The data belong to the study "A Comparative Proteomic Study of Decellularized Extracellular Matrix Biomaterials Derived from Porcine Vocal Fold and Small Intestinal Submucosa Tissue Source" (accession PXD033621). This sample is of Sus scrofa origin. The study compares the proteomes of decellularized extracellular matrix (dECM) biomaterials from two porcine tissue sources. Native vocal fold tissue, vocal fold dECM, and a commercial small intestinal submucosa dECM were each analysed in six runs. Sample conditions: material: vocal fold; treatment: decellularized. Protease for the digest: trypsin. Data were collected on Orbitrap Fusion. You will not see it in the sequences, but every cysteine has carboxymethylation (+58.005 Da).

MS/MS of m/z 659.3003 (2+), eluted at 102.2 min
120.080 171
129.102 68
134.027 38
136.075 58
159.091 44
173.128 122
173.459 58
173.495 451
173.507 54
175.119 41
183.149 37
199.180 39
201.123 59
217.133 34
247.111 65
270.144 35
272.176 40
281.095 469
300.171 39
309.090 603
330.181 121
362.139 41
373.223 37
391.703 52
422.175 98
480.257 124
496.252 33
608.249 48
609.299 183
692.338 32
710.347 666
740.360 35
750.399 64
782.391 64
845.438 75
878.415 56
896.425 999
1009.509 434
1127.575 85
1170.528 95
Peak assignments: 896.43 = y7, 710.35 = y6, 309.09 = b2, 281.10 = a2, 1009.51 = y8, 609.30 = y5, 120.08 = Imm-F, 480.26 = y4, 422.18 = b3, 1170.53 = y9, 878.42 = y7-H2O, 608.25 = b4, 159.09 = Imm-W, 175.12 = y1, 272.18 = int. IW-CO, 300.17 = int. IW, 496.25 = y8-H2O^2+, 692.34 = y6-H2O
Proposed peptide: FCIWTESAFR
Estimated confidence: firm
Mods: only the fixed ones
Elemental formula: C61H84N14O17S
Calculated monoisotopic mass: 1316.5860 Da
Mass error: +0.1 ppm
Intensity explained: 71%
Bonds covered: 7 of 9